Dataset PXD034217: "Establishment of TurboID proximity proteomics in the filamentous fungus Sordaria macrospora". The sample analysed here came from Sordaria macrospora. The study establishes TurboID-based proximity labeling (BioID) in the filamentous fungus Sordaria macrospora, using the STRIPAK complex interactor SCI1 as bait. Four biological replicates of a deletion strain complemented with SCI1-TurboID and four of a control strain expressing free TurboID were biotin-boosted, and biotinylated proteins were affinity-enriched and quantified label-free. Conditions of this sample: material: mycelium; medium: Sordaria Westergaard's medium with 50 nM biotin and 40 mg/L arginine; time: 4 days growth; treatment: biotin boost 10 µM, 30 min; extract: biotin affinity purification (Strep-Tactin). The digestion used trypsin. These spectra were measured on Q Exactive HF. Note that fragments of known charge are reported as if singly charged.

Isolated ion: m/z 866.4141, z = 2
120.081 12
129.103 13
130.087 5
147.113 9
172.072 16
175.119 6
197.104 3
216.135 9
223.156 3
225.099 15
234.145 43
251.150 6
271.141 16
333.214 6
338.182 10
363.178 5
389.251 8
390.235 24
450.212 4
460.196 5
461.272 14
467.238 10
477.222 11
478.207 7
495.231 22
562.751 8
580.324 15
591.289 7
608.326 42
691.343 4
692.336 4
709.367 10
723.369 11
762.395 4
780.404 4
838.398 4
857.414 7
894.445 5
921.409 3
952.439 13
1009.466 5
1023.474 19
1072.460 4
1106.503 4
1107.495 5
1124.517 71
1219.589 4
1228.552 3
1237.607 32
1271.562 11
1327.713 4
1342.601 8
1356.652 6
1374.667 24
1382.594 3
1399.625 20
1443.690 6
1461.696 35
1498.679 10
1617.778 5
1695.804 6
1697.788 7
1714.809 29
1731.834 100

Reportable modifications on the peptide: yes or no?
No modification to report.

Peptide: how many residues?
Residues: 17.

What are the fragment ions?
y_1 +K at 147.11; y_2 +S at 234.15; y_3 +V at 333.21; y_4 +G at 390.24; y_5 +A at 461.27; y_7 +DF at 723.37; y_8 +D at 838.40; y_9 +N at 952.44; y_10 +A at 1023.47; y_12 +LT at 1237.61; y_13 +H at 1374.67; y_14 +S at 1461.70; y_16 +GV at 1617.78; b_2 +NG at 172.07; b_3 +V at 271.14; b_5 +SH at 495.23; b_7 +LT at 709.37; b_8 +A at 780.40; b_9 +N at 894.45; b_10 +D at 1009.47; b_11++ +D at 562.75; b_12 +F at 1271.56; b_13 +A at 1342.60; b_14 +G at 1399.63; b_15 +V at 1498.68; y_1-H2O at 129.10; y_1-NH3 at 130.09; y_2-H2O at 216.14; y_11-NH3 at 1107.50; y_12-H2O at 1219.59; y_13-H2O at 1356.65; y_14-H2O at 1443.69; b_5-H2O at 477.22; b_5-NH3 at 478.21; b_6-NH3 at 591.29; b_7-NH3 at 692.34; b_8-H2O at 762.40; b_14-NH3 at 1382.59; a_5 at 467.24; precursor-H2O++ at 857.41; precursor at 1731.83; internal-SH-CO at 197.10; internal-HL-CO at 223.16; internal-SH at 225.10; internal-HL at 251.15; internal-SHL at 338.18; imm. F at 120.08

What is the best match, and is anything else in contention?
1. NGVSHLTANDDFAGVSK - 0.99

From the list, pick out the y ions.
y1, y2, y3, y4, y5, y7, y8, y9, y10, y12, y13, y14 and y16.

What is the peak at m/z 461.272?
Assignment for m/z 461.272: y_5, i.e. the last 5 residues (AGVSK), charge 1+.

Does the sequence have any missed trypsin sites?
No, none.